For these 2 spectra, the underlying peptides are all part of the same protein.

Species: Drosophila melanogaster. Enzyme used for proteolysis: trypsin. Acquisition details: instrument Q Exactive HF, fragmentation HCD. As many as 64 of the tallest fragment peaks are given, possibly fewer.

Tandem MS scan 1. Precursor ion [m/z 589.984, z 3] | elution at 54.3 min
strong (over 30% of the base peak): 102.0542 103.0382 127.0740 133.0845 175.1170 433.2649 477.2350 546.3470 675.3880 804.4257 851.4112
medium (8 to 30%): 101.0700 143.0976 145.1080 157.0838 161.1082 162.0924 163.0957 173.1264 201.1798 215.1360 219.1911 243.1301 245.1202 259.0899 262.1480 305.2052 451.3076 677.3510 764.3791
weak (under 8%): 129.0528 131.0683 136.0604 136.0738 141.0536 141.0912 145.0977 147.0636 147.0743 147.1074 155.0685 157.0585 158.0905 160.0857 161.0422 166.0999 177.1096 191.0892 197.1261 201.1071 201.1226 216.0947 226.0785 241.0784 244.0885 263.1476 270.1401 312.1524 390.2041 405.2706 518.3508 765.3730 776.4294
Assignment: [+304.2054]-QLEELSSSLSQSR, probability 99%
Matched peaks: {"101.0700": "Q immonium", "102.0542": "E immonium", "158.0905": "y1-NH3", "173.1264": "int LS-CO", "175.1170": "y1", "201.1226": "int LS", "215.1360": "int LE-CO", "216.0947": "int SQ", "241.0784": "int EE-H2O", "243.1301": "int LE", "245.1202": "y2-NH3", "259.0899": "int EE", "262.1480": "y2", "390.2041": "y3", "405.2706": "a1", "433.2649": "b1", "477.2350": "y4", "518.3508": "a2", "546.3470": "b2", "675.3880": "b3", "677.3510": "y6", "764.3791": "y7", "776.4294": "a4", "804.4257": "b4", "851.4112": "y8"}

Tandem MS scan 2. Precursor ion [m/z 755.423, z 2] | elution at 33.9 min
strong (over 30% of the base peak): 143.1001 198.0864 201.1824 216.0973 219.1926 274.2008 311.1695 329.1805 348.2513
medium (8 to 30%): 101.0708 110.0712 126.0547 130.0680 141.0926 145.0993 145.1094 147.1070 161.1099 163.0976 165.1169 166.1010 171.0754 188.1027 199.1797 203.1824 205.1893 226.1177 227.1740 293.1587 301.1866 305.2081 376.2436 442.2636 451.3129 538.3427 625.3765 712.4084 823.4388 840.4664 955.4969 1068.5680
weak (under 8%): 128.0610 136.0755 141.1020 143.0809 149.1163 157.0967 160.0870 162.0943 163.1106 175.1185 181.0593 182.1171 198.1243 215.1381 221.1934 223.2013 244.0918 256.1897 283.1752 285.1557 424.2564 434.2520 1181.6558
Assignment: NTLLLDQSSSK[+304.2054], probability 99%
Matched peaks: {"101.0708": "Q immonium", "188.1027": "a2", "198.0864": "b2-H2O", "216.0973": "b2", "301.1866": "a3", "305.2081": "intact tag", "311.1695": "b3-H2O", "329.1805": "b3", "424.2564": "b4-H2O", "442.2636": "b4", "451.3129": "y1", "538.3427": "y2", "625.3765": "y3", "712.4084": "y4", "823.4388": "y5-NH3", "840.4664": "y5", "955.4969": "y6", "1068.5680": "y7", "1181.6558": "y8"}

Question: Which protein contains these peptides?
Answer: Accessory gland protein Acp36DE (Acp36DE, Q9V3R1).

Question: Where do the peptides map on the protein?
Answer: QLEELSSSLSQSR (353-365), NTLLLDQSSSK (856-866).

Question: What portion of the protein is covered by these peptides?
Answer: 24 of 912 residues; coverage 3%.